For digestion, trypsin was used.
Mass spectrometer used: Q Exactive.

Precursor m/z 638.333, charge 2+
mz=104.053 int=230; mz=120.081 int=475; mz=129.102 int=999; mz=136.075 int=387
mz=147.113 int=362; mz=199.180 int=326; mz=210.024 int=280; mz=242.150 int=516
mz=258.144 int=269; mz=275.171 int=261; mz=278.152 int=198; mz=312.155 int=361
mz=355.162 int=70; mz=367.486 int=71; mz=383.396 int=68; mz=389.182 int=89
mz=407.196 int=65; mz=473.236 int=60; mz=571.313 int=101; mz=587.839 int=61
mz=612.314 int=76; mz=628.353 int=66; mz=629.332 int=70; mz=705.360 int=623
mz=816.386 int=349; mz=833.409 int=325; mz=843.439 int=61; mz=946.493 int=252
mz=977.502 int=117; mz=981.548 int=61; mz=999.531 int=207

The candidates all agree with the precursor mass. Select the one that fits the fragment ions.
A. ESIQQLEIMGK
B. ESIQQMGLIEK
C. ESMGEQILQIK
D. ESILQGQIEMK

Choice D, ESILQGQIEMK. Ion types: b and y; matched: 2 for A, 2 for B, 1 for C and 7 for D.

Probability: 99%
Assigned peaks: 129.102: y1-H2O; 705.360: y6; 242.150: int(LQ); 147.113: y1; 312.155: b3-H2O; 816.386: y7-NH3; 833.409: y7; 946.493: y8; 104.053: M immonium; 278.152: y2; 571.313: b5; 389.182: y3-H2O; 629.332: precursor-H2O^2; 407.196: y3